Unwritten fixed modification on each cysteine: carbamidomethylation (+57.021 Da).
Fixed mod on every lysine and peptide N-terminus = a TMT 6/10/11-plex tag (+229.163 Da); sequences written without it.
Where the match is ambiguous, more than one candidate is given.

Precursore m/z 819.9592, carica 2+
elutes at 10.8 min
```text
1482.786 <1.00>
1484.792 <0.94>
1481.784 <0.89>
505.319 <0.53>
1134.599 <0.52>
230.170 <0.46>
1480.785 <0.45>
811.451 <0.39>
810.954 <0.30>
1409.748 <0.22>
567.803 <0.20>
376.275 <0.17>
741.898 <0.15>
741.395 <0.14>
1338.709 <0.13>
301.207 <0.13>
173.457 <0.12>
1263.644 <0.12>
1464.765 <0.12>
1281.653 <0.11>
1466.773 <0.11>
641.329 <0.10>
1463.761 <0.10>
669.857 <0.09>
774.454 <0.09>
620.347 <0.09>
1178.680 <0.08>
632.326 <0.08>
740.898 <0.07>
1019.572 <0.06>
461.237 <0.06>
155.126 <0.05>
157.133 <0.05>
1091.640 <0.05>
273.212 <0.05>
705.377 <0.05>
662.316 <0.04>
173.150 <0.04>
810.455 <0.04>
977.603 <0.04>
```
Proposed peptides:
* ACSNKDEK | secure, 99%
Chemical formula: C60[13C]12H122N15[15N]3O22S; Precursor mass error: +1.4 ppm; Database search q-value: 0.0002; From protein: A-kinase anchor protein 4 (AKAP4, Q5JQC9); Location: 522-529; Protein's organism: Homo sapiens; Neutral mass: 1637.904 Da; Residues the ladder does not order: none
Annotated peaks:
```text
1482.786 <1.00> none
1484.792 <0.94> none
1481.784 <0.89> none
505.319 <0.53> y_2
1134.599 <0.52> b_6
230.170 <0.46> tag ion
1480.785 <0.45> none
811.451 <0.39> parent-NH3++
810.954 <0.30> parent-H2O++
1409.748 <0.22> none
567.803 <0.20> b_6++
376.275 <0.17> y_1
741.898 <0.15> none
741.395 <0.14> none
1338.709 <0.13> y_7
301.207 <0.13> b_1
173.457 <0.12> none
1263.644 <0.12> b_7
1464.765 <0.12> none
1281.653 <0.11> none
1466.773 <0.11> none
641.329 <0.10> none
1463.761 <0.10> none
669.857 <0.09> y_7++
774.454 <0.09> none
620.347 <0.09> y_3
1178.680 <0.08> y_6
632.326 <0.08> b_7++
740.898 <0.07> none
1019.572 <0.06> b_5
461.237 <0.06> b_2
155.126 <0.05> none
157.133 <0.05> none
1091.640 <0.05> y_5
273.212 <0.05> a_1
705.377 <0.05> none
662.316 <0.04> b_4
173.150 <0.04> none
810.455 <0.04> none
977.603 <0.04> y_4
```

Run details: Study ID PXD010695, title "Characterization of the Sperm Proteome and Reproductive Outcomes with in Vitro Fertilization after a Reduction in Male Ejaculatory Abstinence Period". This sample is of Homo sapiens origin. The sample: material: sperm from semen; clinical group: normal. Digested with trypsin. Instrument used: Orbitrap Fusion. Fragmentation used: HCD.